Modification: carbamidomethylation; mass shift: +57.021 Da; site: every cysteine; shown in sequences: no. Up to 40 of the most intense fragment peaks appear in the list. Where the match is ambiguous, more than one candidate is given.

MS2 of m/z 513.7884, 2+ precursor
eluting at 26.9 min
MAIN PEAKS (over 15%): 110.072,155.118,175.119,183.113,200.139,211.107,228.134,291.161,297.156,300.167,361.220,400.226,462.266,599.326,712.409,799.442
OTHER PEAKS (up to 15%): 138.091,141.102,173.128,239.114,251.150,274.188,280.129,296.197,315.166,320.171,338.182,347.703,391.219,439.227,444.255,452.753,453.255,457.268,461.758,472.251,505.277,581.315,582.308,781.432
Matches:
1) NLSLHTSVR, secure, 99%
Formula: C43H75N15O14; Monoisotopic mass: 1025.5618 Da; Precursor mass error: +0.4 ppm; Cleavages seen: 7 of 8; Source protein: Scavenger receptor class A member 3 (SCARA3, Q6AZY7); Organism: Homo sapiens; Precursor neutral mass: 1025.562 Da
Peak annotations: {"110.072": "imm. H", "175.119": "y1", "200.139": "a2", "211.107": "b2-17", "228.134": "b2", "239.114": "internal HT", "251.150": "internal LH", "274.188": "y2", "291.161": "y5-18(2+)", "297.156": "b3-18", "300.167": "y5(2+)", "315.166": "b3", "320.171": "internal SLH-18", "338.182": "internal SLH", "347.703": "y6-18(2+)", "361.220": "y3", "391.219": "y7-18(2+)", "400.226": "y7(2+)", "439.227": "internal SLHT", "444.255": "y4-18", "462.266": "y4", "505.277": "p-17(2+)", "581.315": "y5-18", "599.326": "y5", "712.409": "y6", "781.432": "y7-18", "799.442": "y7"}

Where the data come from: The analysed material came from Homo sapiens. Protease: trypsin. Acquired with HCD fragmentation.